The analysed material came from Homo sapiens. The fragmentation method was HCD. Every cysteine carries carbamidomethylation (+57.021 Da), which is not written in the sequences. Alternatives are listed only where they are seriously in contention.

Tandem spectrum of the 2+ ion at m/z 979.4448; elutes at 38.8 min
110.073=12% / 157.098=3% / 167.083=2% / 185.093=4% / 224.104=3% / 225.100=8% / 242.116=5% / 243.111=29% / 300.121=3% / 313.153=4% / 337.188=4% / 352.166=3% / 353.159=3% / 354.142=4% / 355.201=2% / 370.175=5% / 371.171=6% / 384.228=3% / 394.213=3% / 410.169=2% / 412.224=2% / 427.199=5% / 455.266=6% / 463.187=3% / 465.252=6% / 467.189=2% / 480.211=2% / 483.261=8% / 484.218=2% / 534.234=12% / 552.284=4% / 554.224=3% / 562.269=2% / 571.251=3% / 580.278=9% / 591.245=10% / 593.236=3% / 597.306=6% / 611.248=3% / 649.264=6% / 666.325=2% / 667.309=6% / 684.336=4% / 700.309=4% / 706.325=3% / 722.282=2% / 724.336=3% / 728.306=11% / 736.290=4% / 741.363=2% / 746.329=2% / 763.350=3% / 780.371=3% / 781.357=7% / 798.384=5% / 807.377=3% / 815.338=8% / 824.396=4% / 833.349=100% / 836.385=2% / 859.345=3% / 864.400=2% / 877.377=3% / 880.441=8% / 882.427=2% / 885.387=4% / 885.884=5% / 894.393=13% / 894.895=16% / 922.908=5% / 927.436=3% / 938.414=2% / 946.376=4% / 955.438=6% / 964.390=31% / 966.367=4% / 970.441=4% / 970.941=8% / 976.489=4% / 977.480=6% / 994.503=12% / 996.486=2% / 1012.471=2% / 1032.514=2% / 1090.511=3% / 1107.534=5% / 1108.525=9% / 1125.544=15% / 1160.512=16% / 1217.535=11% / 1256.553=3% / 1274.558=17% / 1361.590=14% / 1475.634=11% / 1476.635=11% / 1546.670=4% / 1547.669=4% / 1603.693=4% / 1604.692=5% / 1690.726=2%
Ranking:
1. LGPSGANSGGPVMPSDYQHS (high)
Elemental formula: C82H124N24O30S
Theoretical neutral mass: 1956.8636 Da
Share of listed intensity explained: 85%
Bond coverage: 17 of 19
Species: Homo sapiens
Precursor neutral mass: 1956.875 Da
Order not fixed by the main ion series: P11-V12, H19-S20
Fragment matches:
110.073,H immonium
157.098,int. PS-CO
167.083,int. PS-H2O
185.093,int. PS
224.104,int. GPS-H2O
225.100,y2-H2O
242.116,int. GPS
243.111,y2
300.121,int. PSD
313.153,int. PSGA
337.188,b4-H2O
353.159,y3-H2O
354.142,y3-NH3
355.201,b4
371.171,y3
384.228,a5
394.213,b5-H2O
412.224,b5
427.199,int. PSGAN
455.266,a6
463.187,int. PSDY
465.252,b6-H2O
483.261,b6
534.234,y4
580.278,b7-NH3
591.245,int. PSDYQ
597.306,b7
649.264,y5
666.325,b8-H2O
667.309,b8-NH3
684.336,b8
724.336,b9-NH3
728.306,int. PSDYQH
736.290,y6
741.363,b9
780.371,b10-H2O
781.357,b10-NH3
798.384,b10
815.338,y7-H2O
833.349,y7
885.387,y18-H2O²⁺
885.884,y18-NH3²⁺
894.393,y18²⁺
894.895,y18²⁺+i
922.908,y19²⁺
946.376,y8-H2O
964.390,y8
970.441,precursor-H2O²⁺
970.941,precursor-NH3²⁺
976.489,b12-H2O
977.480,b12-NH3
994.503,b12
1107.534,b13-H2O
1108.525,b13-NH3
1125.544,b13
1160.512,y10
1217.535,y11
1256.553,y12-H2O
1274.558,y12
1361.590,y13
1475.634,y14
1476.635,y14+i
1546.670,y15
1547.669,y15+i
1603.693,y16
1604.692,y16+i
1690.726,y17